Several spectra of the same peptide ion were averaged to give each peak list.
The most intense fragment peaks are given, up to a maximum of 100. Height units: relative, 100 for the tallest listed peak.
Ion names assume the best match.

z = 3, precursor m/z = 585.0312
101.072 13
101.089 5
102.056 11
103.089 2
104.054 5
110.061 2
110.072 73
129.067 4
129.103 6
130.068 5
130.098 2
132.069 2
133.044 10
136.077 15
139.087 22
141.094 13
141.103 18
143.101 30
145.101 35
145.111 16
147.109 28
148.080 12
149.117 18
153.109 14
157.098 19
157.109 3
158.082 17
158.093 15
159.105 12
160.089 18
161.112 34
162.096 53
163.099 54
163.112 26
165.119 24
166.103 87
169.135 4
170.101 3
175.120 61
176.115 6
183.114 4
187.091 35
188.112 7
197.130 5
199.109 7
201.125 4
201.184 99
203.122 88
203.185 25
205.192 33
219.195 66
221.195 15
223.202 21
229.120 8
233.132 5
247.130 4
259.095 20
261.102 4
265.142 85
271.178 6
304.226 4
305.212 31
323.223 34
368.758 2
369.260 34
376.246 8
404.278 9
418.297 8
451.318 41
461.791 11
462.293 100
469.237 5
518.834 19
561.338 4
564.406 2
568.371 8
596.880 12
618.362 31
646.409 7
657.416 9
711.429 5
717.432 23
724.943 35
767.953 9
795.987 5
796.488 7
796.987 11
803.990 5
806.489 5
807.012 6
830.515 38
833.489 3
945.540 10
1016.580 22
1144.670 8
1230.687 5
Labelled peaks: 462.29 [b3 2+], 175.12 [y1], 830.52 [y8], 724.94 [b9-NH3 2+], 369.26 [b1 2+], 305.21 [tag ion], 618.36 [y6], 717.43 [y7], 1016.58 [y10], 518.83 [b4 2+], 158.09 [y1-NH3], 596.88 [b6 2+], 945.54 [y9], 568.37 [b5 2+], 646.41 [b7 2+], 271.18 [y2-NH3], 561.34 [y5], 157.11 [y1-H2O]
Peptide call: [iTRAQ8plex]-K[iTRAQ8plex]ADIVGVSSLR (0.99)
Modified residues: an iTRAQ 8-plex tag on the N-terminus and an iTRAQ 8-plex tag on K1 | Elemental formula: C63[13C]14H137N21[15N]2O22 | Monoisotopic mass: 1752.0719 Da | Taxon: Escherichia coli

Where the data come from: The sample is from Escherichia coli. These are HCD spectra.